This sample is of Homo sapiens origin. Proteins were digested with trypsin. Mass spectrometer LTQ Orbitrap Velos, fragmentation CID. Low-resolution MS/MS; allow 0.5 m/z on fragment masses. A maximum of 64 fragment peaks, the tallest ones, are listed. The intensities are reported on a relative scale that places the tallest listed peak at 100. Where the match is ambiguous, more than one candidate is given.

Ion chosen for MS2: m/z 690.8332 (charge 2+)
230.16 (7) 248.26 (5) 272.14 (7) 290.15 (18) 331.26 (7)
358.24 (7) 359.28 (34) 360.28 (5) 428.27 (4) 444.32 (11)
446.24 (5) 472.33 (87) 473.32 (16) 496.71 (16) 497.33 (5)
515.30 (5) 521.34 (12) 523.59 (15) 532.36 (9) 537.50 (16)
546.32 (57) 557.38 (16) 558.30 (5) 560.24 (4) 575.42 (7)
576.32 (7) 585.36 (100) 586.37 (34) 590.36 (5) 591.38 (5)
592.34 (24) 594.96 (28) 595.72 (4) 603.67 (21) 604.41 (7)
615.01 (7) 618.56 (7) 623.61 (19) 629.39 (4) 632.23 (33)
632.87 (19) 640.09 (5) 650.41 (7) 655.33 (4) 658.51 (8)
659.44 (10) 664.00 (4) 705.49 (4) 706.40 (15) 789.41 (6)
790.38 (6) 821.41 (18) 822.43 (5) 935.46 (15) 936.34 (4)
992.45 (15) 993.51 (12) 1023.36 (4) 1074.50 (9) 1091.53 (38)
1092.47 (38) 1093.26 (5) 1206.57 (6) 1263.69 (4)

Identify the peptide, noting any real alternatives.
1. (tmt)-QYANDNGVDGV: 99%

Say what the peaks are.
290.15 [y3+]; 446.24 [y5+]; 560.24 [y6+]; 789.41 [y8+]; 1023.36 [y10+]; 358.24 [b1+]; 521.34 [b2+]; 592.34 [b3+]; 706.40 [b4+]; 821.41 [b5+]; 935.46 [b6+]; 992.45 [b7+]; 1091.53 [b8+]; 1206.57 [b9+]; 1263.69 [b10+]; 272.14 [y3-H2O+]; 428.27 [y5-H2O+]; 575.42 [b3-NH3+]; 1074.50 [b8-NH3+]; 822.43 [b5+ isotope]; 936.34 [b6+ isotope]

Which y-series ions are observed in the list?
y3, y5, y6, y8 and y10.

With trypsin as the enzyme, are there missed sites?
It has none.

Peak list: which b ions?
b1, b2, b3, b4, b5, b6, b7, b8, b9 and b10.

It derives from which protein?
Immunoglobulin G-binding protein G (spg, P06654, Streptococcus sp.), residues 328 to 338.